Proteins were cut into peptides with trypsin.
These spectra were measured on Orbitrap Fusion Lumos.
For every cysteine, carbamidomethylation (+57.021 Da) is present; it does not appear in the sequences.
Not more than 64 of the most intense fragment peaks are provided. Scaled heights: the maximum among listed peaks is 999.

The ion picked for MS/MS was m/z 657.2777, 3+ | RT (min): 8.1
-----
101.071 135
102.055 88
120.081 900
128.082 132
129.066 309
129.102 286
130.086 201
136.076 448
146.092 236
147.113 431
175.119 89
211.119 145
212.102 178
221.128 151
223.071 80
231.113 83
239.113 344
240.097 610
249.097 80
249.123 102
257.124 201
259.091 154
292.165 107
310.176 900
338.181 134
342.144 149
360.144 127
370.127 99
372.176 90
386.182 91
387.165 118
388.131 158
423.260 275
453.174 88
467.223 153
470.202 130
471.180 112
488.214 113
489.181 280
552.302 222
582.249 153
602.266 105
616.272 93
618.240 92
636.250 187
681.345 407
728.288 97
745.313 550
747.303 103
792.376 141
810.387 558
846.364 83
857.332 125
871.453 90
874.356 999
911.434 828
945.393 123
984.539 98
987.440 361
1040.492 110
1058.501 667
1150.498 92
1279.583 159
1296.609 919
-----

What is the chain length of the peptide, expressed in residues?
Residues: 15.

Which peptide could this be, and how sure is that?
QNYKDDFNAEYDEYR
P(correct): 0.99

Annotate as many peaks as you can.
- 874.356: y(6)
- 120.081: F immonium
- 745.313: y(5)
- 136.076: Y immonium
- 467.223: y(3)
- 582.249: y(4)
- 101.071: a(1)
- 338.181: y(2)
- 857.332: y(6)-NH3
- 945.393: y(7)
- 728.288: y(5)-NH3
- 175.119: y(1)
- 102.055: E immonium

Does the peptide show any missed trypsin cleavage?
1; cleavage was missed after K4.

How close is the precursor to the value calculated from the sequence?
Theoretical m/z 657.2781; mass error -0.7 ppm.